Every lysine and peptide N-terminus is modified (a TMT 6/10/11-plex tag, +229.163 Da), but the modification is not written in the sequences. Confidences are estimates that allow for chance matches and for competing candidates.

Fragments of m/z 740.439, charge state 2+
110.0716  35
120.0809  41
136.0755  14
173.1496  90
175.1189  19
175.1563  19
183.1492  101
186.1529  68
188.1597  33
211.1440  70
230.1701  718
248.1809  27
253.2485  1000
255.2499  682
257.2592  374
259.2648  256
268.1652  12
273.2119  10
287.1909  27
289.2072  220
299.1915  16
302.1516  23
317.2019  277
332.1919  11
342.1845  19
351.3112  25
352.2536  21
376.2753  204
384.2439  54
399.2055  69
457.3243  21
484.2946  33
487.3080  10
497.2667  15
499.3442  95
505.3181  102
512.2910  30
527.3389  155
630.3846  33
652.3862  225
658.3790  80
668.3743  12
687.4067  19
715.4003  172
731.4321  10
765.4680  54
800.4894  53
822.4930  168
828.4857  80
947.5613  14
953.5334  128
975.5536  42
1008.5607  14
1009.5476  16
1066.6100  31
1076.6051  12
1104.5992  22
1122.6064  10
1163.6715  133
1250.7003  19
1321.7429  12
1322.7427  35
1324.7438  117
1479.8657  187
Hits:
1. SPLMGIFEK, probability 80%
2. SPLMGLFEK, probability 20%
Leucine and isoleucine cannot be told apart here.
Measured neutral mass: 1478.863 Da
Peak identities, assuming the first: 230.1701 whole tag, 317.2019 b1, 652.3862 y3, 289.2072 a1, 376.2753 y1, 1479.8657 p, 715.4003 b5, 822.4930 y5, 527.3389 b3, 1163.6715 y8, 953.5334 y6, 505.3181 y2, 499.3442 a3, 658.3790 b4, 828.4857 b6, 399.2055 PLMG internal, 765.4680 y4, 800.4894 a6, 975.5536 b7, 120.0809 imm F, 630.3846 a4, 1066.6100 y7, 512.2910 PLMGI internal, 302.1516 LMG internal, 1104.5992 b8, 342.1845 PLM internal, 687.4067 a5, 947.5613 a7, 1076.6051 a8, 731.4321 p-H2O²⁺, 487.3080 y2-H2O

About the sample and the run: Origin (species): Lathyrus oleraceus subsp. oleraceus. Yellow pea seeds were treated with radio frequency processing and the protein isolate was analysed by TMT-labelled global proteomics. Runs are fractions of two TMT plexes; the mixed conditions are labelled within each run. Conditions of this sample: material: seed protein isolate. Protein cleavage by trypsin. MS/MS acquired on Q Exactive.